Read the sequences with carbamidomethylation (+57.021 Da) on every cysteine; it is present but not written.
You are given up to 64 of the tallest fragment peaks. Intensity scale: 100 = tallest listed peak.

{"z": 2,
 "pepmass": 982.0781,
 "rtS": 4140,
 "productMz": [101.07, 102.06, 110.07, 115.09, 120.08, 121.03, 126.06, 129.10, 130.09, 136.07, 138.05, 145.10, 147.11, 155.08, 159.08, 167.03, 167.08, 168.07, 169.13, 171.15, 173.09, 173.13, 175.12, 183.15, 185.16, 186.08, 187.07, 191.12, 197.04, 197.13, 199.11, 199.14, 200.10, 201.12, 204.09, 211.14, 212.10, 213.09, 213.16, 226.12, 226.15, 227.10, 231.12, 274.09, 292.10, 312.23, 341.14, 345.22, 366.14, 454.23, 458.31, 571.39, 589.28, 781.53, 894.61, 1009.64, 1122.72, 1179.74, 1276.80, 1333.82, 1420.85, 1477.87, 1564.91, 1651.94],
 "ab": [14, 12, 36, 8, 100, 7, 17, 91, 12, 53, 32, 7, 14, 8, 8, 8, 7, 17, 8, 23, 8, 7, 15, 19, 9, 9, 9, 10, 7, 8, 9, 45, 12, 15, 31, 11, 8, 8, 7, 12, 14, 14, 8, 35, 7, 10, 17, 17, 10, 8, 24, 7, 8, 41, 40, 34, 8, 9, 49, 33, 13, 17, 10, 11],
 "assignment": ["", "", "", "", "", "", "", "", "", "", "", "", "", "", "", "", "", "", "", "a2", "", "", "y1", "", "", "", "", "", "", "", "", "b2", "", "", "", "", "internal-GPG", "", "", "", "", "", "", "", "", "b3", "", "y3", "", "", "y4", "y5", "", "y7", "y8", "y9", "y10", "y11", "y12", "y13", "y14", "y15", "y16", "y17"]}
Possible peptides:
- VVLSSGSGPGLDLPLILGLR: 0.99
Modified residues: none
Theoretical neutral mass: 1962.1514 Da
Precursor error: -4.9 ppm
Intensity explained: 35%
Bonds covered: 16 of 19
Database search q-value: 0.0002
Observed mass: 1962.142 Da

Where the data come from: The sample was digested using trypsin. The spectra were recorded on Q Exactive HF-X.